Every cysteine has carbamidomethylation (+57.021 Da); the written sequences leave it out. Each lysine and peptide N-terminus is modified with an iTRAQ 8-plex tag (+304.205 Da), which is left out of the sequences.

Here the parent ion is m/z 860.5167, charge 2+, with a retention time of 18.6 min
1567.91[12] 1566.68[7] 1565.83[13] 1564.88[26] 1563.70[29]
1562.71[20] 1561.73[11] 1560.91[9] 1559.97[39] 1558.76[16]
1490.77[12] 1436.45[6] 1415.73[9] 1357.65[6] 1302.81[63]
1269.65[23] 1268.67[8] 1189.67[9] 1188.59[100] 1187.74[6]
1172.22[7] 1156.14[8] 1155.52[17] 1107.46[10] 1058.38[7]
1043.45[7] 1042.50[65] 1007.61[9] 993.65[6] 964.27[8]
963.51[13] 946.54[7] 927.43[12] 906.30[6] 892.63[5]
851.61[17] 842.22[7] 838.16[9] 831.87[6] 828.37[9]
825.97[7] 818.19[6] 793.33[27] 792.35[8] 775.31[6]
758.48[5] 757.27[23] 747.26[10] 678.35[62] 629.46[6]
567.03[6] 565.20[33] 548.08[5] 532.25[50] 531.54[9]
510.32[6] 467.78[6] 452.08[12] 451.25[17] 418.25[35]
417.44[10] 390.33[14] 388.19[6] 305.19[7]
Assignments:
* 451.25 = y1
* 565.20 = y2
* 678.35 = y3
* 793.33 = y4
* 963.51 = y6
* 1188.59 = y8
* 1302.81 = y9
* 418.25 = b1
* 532.25 = b2
* 629.46 = b3
* 757.27 = b4
* 927.43 = b6
* 1042.50 = b7
* 1155.52 = b8
* 1269.65 = b9
* 775.31 = y4-H2O
* 946.54 = y6-NH3
* 390.33 = a1
* 851.61 = prec-H2O 2+
* 1043.45 = b7 isotope
* 1189.67 = y8 isotope
Proposed sequence: LNPQVADINK
Posterior probability: 0.95
Molecular formula: C62[13C]14H130N20[15N]2O22
Cleavages seen: 8 of 9
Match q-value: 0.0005
Protein: 26S proteasome regulatory subunit RPN2 (RPN2, P32565)
Position in protein: 671-680
Species: Saccharomyces cerevisiae
Neutral mass: 1719.019 Da
Residues whose order the peaks leave open: V5-A6

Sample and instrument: The sample was obtained from Saccharomyces cerevisiae. Proteolysis was carried out with trypsin. Precursor fragmentation: CID. Fragment tolerance: 0.5 m/z.